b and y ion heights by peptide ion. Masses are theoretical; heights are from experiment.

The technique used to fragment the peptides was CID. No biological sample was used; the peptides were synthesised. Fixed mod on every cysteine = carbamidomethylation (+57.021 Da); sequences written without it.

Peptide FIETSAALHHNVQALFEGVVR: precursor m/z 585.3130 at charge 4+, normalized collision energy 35
175.119 (rel. 1) y1
187.132 (rel. 1) y3(2+)
215.642 (rel. 1) y4(2+)
261.160 (rel. 5) b2
274.187 (rel. 4) y2
280.164 (rel. 1) y5(2+)
353.698 (rel. 12) y6(2+)
373.256 (rel. 4) y3
390.202 (rel. 1) b3
407.872 (rel. 1) b11(3+)
410.240 (rel. 2) y7(2+)
430.277 (rel. 40) y4
440.895 (rel. 1) b12(3+)
445.758 (rel. 1) y8(2+)
483.581 (rel. 6) b13(3+)
485.753 (rel. 1) b9(2+)
491.250 (rel. 1) b4
502.604 (rel. 1) y13(3+)
507.260 (rel. 28) b14(3+)
509.788 (rel. 2) y9(2+)
540.299 (rel. 2) y14(3+)
544.955 (rel. 13) b15(3+)
554.283 (rel. 1) b10(2+)
559.320 (rel. 26) y5
559.322 (rel. 26) y10(2+)
563.978 (rel. 2) y15(3+)
611.304 (rel. 1) b11(2+)
616.343 (rel. 1) y11(2+)
616.667 (rel. 1) y17(3+)
636.992 (rel. 36) b17(3+)
649.319 (rel. 1) b6
650.350 (rel. 5) y18(3+)
655.999 (rel. 8) b18(3+)
660.838 (rel. 5) b12(2+)
684.873 (rel. 1) y12(2+)
693.364 (rel. 55) y19(3+)
706.388 (rel. 28) y6
720.356 (rel. 1) b7
722.044 (rel. 1) b20(3+)
731.059 (rel. 3) y20(3+)
753.402 (rel. 1) y13(2+)
760.386 (rel. 61) b14(2+)
809.944 (rel. 1) y14(2+)
816.928 (rel. 100) b15(2+)
819.472 (rel. 3) y7
845.463 (rel. 1) y15(2+)
880.981 (rel. 1) y16(2+)
890.462 (rel. 34) b16(2+)
890.509 (rel. 34) y8
954.984 (rel. 3) b17(2+)
970.499 (rel. 1) b9
975.021 (rel. 1) y18(2+)
983.495 (rel. 6) b18(2+)
1018.568 (rel. 1) y9
1033.029 (rel. 1) b19(2+)
1039.542 (rel. 1) y19(2+)
1096.085 (rel. 1) y20(2+)
1107.558 (rel. 1) b10
1117.636 (rel. 1) y10
1320.670 (rel. 1) b12

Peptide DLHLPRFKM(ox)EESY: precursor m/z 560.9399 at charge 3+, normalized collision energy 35
182.081 (rel. 23) y1
229.118 (rel. 7) b2
240.134 (rel. 1) b4(2+)
269.113 (rel. 18) y2
288.661 (rel. 1) b5(2+)
366.177 (rel. 48) b3
398.156 (rel. 1) y3
401.668 (rel. 2) y6(2+)
440.245 (rel. 1) b7(2+)
475.202 (rel. 4) y7(2+)
479.261 (rel. 66) b4
504.293 (rel. 82) b8(2+)
553.253 (rel. 1) y8(2+)
576.314 (rel. 2) b5
577.811 (rel. 3) b9(2+)
601.779 (rel. 56) y9(2+)
642.332 (rel. 17) b10(2+)
658.321 (rel. 94) y10(2+)
674.234 (rel. 4) y5
706.853 (rel. 56) b11(2+)
726.851 (rel. 100) y11(2+)
732.415 (rel. 8) b6
750.369 (rel. 51) b12(2+)
783.393 (rel. 2) y12(2+)
802.329 (rel. 1) y6
879.484 (rel. 2) b7
949.397 (rel. 1) y7
1007.578 (rel. 1) b8
1105.498 (rel. 1) y8
1202.551 (rel. 6) y9
1283.656 (rel. 1) b10
1315.635 (rel. 1) y10

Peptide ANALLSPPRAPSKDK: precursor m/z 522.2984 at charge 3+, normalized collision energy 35
147.113 (rel. 1) y1
186.087 (rel. 11) b2
239.137 (rel. 3) y4(2+)
257.124 (rel. 19) b3
262.140 (rel. 1) y2
287.663 (rel. 1) y5(2+)
323.182 (rel. 1) y6(2+)
370.208 (rel. 12) b4
390.235 (rel. 1) y3
401.233 (rel. 1) y7(2+)
449.759 (rel. 1) y8(2+)
460.769 (rel. 5) b9(2+)
477.267 (rel. 1) y4
483.293 (rel. 12) b5
496.288 (rel. 1) b10(2+)
498.285 (rel. 28) y9(2+)
541.801 (rel. 100) y10(2+)
544.814 (rel. 1) b11(2+)
570.325 (rel. 5) b6
574.320 (rel. 1) y5
588.330 (rel. 1) b12(2+)
598.343 (rel. 93) y11(2+)
645.357 (rel. 1) y6
652.378 (rel. 1) b13(2+)
654.885 (rel. 89) y12(2+)
667.377 (rel. 1) b7
690.404 (rel. 87) y13(2+)
709.891 (rel. 4) b14(2+)
747.425 (rel. 2) y14(2+)
764.430 (rel. 1) b8
801.458 (rel. 1) y7
898.510 (rel. 1) y8
920.531 (rel. 1) b9
991.568 (rel. 1) b10
995.563 (rel. 1) y9

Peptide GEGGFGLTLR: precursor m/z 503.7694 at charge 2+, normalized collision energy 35
175.119 (rel. 6) y1
187.071 (rel. 23) b2
244.093 (rel. 7) b3
280.182 (rel. 1) y5(2+)
288.203 (rel. 11) y2
301.114 (rel. 8) b4
353.716 (rel. 2) y6(2+)
382.227 (rel. 1) y7(2+)
389.251 (rel. 48) y3
410.737 (rel. 23) y8(2+)
448.183 (rel. 33) b5
475.259 (rel. 3) y9(2+)
559.356 (rel. 99) y5
618.288 (rel. 13) b7
706.425 (rel. 31) y6
719.336 (rel. 4) b8
763.446 (rel. 14) y7
820.468 (rel. 100) y8
832.420 (rel. 6) b9

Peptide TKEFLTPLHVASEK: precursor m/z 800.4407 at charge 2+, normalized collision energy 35
230.150 (rel. 2) b2
276.155 (rel. 1) y2
359.193 (rel. 9) b3
363.187 (rel. 4) y3
392.222 (rel. 1) y7(2+)
409.226 (rel. 1) b7(2+)
434.225 (rel. 7) y4
440.748 (rel. 1) y8(2+)
491.272 (rel. 3) y9(2+)
506.261 (rel. 8) b4
533.293 (rel. 6) y5
534.298 (rel. 2) b9(2+)
583.832 (rel. 1) b10(2+)
619.345 (rel. 25) b5
619.351 (rel. 25) b11(2+)
621.348 (rel. 2) y11(2+)
662.867 (rel. 1) b12(2+)
670.352 (rel. 9) y6
685.869 (rel. 15) y12(2+)
720.393 (rel. 37) b6
727.388 (rel. 12) b13(2+)
749.917 (rel. 6) y13(2+)
783.436 (rel. 7) y7
817.445 (rel. 1) b7
880.489 (rel. 100) y8
930.529 (rel. 4) b8
981.536 (rel. 76) y9
1067.588 (rel. 5) b9
1094.620 (rel. 31) y10
1166.657 (rel. 11) b10
1237.694 (rel. 7) b11
1241.689 (rel. 30) y11
1324.726 (rel. 2) b12
1370.731 (rel. 25) y12
1453.769 (rel. 4) b13
1498.826 (rel. 1) y13

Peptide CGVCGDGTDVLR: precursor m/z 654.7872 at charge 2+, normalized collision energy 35
218.059 (rel. 8) b2
288.203 (rel. 9) y2
317.128 (rel. 54) b3
387.271 (rel. 15) y3
388.201 (rel. 1) y7(2+)
477.158 (rel. 17) b4
496.727 (rel. 9) y9(2+)
502.298 (rel. 9) y4
534.180 (rel. 5) b5
546.261 (rel. 10) y10(2+)
603.346 (rel. 7) y5
649.207 (rel. 2) b6
660.367 (rel. 16) y6
706.228 (rel. 1) b7
775.394 (rel. 15) y7
807.276 (rel. 2) b8
832.416 (rel. 72) y8
922.303 (rel. 9) b9
992.447 (rel. 100) y9
1021.371 (rel. 5) b10
1091.515 (rel. 10) y10
1134.455 (rel. 7) b11
1148.536 (rel. 2) y11